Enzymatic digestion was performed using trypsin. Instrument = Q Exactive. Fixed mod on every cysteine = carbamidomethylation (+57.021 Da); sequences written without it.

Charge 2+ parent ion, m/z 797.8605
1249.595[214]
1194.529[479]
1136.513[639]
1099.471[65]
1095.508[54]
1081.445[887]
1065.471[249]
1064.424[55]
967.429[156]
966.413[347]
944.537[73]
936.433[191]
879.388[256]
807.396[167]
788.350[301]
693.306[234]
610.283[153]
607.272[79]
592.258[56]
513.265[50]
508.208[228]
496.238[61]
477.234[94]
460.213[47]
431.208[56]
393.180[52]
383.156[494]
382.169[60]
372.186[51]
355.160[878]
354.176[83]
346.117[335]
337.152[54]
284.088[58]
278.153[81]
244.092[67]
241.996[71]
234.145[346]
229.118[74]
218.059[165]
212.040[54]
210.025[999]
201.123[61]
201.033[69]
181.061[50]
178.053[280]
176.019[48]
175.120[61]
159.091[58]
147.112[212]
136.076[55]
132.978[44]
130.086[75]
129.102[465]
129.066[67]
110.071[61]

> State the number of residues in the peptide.
Residue count: 14.

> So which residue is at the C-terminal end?
That is lysine (K).

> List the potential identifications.
GCQIAEESLVDDMK 99%

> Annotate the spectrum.
y1-H2O 129.102
y1-NH3 130.086
y1 147.112
b2 218.059
y2 278.153
b3 346.117
y3 393.180
y4 508.208
y5 607.272
y7 807.396
y8 936.433
y9 1065.471
y10 1136.513
y11 1249.595

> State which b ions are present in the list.
b2 and b3.

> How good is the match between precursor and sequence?
The error is +3.1 ppm relative to the theoretical m/z of 797.8580.